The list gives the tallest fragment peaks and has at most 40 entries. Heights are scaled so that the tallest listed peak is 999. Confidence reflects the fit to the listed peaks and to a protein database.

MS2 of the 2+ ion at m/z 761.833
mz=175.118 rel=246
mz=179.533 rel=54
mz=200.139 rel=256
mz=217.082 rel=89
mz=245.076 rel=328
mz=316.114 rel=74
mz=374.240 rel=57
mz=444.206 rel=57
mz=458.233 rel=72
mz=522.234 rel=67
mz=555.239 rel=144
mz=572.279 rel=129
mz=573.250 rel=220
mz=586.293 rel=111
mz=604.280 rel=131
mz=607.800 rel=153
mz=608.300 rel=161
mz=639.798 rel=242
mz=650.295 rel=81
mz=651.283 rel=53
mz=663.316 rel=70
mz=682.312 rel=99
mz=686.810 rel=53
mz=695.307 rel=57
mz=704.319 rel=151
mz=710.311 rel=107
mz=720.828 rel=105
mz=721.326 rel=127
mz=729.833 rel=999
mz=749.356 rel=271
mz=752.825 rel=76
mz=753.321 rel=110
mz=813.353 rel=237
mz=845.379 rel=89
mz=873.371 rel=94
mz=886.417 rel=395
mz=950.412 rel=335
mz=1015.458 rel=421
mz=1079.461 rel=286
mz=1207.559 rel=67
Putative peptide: DEAKEHYQM[+15.9949]AER
Confidence: 0.99
Alternative assignments: n/a
PTMs: oxidation on M9
Elemental formula: C62H95N19O24S
Calculated mass: 1521.6518 Da
Order taken from the database: M9-E11
Fragment annotation:
m/z 175.118: y1
m/z 522.234: y4
m/z 650.295: y5
m/z 813.353: y6
m/z 950.412: y7
m/z 1079.461: y8
m/z 1207.559: y9
m/z 604.280: y9 2+
m/z 639.798: y10 2+
m/z 704.319: y11 2+
m/z 245.076: b2
m/z 316.114: b3
m/z 444.206: b4
m/z 573.250: b5
m/z 710.311: b6
m/z 873.371: b7
m/z 458.233: y4-CH4SO
m/z 586.293: y5-CH4SO
m/z 749.356: y6-CH4SO
m/z 886.417: y7-CH4SO
m/z 1015.458: y8-CH4SO
m/z 572.279: y9-CH4SO 2+
m/z 607.800: y10-CH4SO 2+
m/z 695.307: y11-H2O 2+
m/z 555.239: b5-H2O
m/z 217.082: a2
m/z 682.312: a6
m/z 845.379: a7
m/z 729.833: precursor-CH4SO 2+
m/z 752.825: precursor-H2O 2+
m/z 753.321: precursor-NH3 2+
m/z 200.139: int AK
m/z 608.300: y10-CH4SO 2+ isotope

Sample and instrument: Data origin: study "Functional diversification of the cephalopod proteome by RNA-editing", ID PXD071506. Species listed for the study: Homo sapiens and Doryteuthis pealeii. Multi-protease digestion for abundance proteomics, phosphopeptide enrichment, and solvent-shift protein stability assays; LC-MS/MS on an Orbitrap Exploris 480. Proteins were subjected to digestion with trypsin. Fragmentation: HCD; instrument: Orbitrap Exploris 480.